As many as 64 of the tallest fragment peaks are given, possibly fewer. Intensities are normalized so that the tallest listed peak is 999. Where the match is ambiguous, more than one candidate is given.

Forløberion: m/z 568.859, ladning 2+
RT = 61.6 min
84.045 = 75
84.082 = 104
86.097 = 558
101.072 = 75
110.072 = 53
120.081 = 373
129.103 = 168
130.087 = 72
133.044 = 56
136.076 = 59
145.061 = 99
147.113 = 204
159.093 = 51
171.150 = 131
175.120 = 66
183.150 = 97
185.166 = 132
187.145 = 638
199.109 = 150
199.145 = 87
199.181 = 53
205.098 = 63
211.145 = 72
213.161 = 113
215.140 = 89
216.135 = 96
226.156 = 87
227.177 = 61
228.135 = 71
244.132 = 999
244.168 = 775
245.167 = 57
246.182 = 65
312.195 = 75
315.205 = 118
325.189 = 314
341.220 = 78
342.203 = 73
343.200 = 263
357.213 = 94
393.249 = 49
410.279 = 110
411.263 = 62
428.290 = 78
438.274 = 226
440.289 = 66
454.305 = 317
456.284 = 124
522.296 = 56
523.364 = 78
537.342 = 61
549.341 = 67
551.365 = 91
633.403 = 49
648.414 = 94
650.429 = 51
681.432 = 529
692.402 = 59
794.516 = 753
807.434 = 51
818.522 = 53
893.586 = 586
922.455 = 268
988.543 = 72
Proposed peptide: SGVVLLNPIPK, 0.99
PTMs: none
Chemical formula: C53H93N13O14
Theoretical neutral mass: 1135.6965 Da
Backbone bonds with an ion: 7 of 10
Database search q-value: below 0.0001
Precursor neutral mass: 1135.703 Da
Assignments: 147.113 = y1, 244.168 = y2, 454.305 = y4, 681.432 = y6, 341.220 = y6^2, 794.516 = y7, 893.586 = y8, 145.061 = b2, 244.132 = b3, 343.200 = b4, 456.284 = b5, 129.103 = y1-H2O, 130.087 = y1-NH3, 226.156 = y2-H2O, 325.189 = b4-H2O, 438.274 = b5-H2O, 216.135 = a3, 315.205 = a4, 428.290 = a5, 171.150 = internal-VV-CO, 183.150 = internal-PI-CO, 185.166 = internal-VL-CO, 199.145 = internal-VV, 199.181 = internal-LL-CO, 211.145 = internal-PI, 213.161 = internal-VL, 227.177 = internal-LL, 228.135 = internal-LN, 440.289 = internal-VLLN, 84.082 = imm(K-NH3), 86.097 = imm(L/I)

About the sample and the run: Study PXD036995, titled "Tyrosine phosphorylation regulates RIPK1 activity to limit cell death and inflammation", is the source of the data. The analysed material came from Homo sapiens. Conditions of this sample: strain: HEK293T; material: cells; genotype: overexpression of Flag-tagged human RIPK1; treatment: anti-Flag pull-down of Flag-RIPK1; extract: anti-Flag immunoprecipitate, in-gel tryptic digest. Enzymatic digestion was performed using trypsin. Instrument used: Orbitrap Fusion. Fragmentation used: HCD.